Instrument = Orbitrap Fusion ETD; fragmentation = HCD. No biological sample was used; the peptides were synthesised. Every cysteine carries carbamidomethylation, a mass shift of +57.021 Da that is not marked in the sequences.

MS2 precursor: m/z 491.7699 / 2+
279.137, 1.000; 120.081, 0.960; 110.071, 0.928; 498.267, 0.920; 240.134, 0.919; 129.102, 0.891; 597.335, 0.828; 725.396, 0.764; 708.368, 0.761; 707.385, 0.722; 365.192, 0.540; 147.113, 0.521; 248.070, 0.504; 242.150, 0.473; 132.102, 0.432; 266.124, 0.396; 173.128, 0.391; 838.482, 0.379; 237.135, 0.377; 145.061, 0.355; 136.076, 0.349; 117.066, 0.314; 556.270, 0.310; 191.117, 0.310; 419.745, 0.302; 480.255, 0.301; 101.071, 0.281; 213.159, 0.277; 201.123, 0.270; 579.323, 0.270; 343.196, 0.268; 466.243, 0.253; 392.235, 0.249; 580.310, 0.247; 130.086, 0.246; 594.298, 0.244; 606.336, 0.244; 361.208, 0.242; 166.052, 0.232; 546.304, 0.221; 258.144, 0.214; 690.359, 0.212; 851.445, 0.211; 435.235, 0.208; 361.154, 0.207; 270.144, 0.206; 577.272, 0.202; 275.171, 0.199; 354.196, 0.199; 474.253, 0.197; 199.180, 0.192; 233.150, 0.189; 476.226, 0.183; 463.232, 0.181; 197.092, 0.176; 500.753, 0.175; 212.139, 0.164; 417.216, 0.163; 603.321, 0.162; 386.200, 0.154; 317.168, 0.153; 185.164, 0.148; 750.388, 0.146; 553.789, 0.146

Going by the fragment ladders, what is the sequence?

Precursor (2+) at m/z 491.7699: neutral mass 981.525 Da.

y series | from C-terminus | start H2O + H+ (19.018):
y1 132.102: +113.084 = L/I
y2 233.150: +101.048 = T
y3 361.208: +128.058 = Q
y4 498.267: +137.059 = H
y5 597.335: +99.068 = V
y6 725.396: +128.061 = Q
y7 838.482: +113.086 = L/I
What is left from the last y ion to MH+: 144.05 = a gap, perhaps G + S

From a start of one proton (1.007), the b ions read from the N-terminal end:
b2 145.061: +144.054 = a gap, perhaps G + S
b3 258.144: +113.083 = L/I
b4 386.200: +128.056 = Q
b 750.388: +364.188 = a stretch of undetermined residues
b 851.445: +101.057 = T
Subtracting water and the last b ion from MH+: 113.08 = L/I

The steps fix <144.054>LQVHQTL, where a mass stands for residues that they leave open. L = Leu or Ile.

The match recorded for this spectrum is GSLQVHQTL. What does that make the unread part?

GS weighs 144.053, for the gap of 144.054.
Peptide mass: 981.524 Da (calculated).

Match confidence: 0.99
Peaks accounted for: 101.071 -> imm Q | 110.071 -> imm H | 117.066 -> a(2) | 132.102 -> y(1) | 145.061 -> b(2) | 173.128 -> SL-CO internal | 201.123 -> SL internal | 233.150 -> y(2) | 237.135 -> VH internal | 240.134 -> b(3)-H2O | 242.150 -> LQ internal | 258.144 -> b(3) | 266.124 -> HQ internal | 343.196 -> y(3)-H2O | 354.196 -> y(6)-H2O^2 | 361.208 -> y(3) | 365.192 -> QVH internal | 386.200 -> b(4) | 417.216 -> b(8)-H2O^2 | 419.745 -> y(7)^2 | 466.243 -> VHQT internal | 480.255 -> y(4)-H2O | 498.267 -> y(4) | 579.323 -> y(5)-H2O | 580.310 -> y(5)-NH3 | 597.335 -> y(5) | 707.385 -> y(6)-H2O | 708.368 -> y(6)-NH3 | 725.396 -> y(6) | 750.388 -> b(7) | 838.482 -> y(7) | 851.445 -> b(8)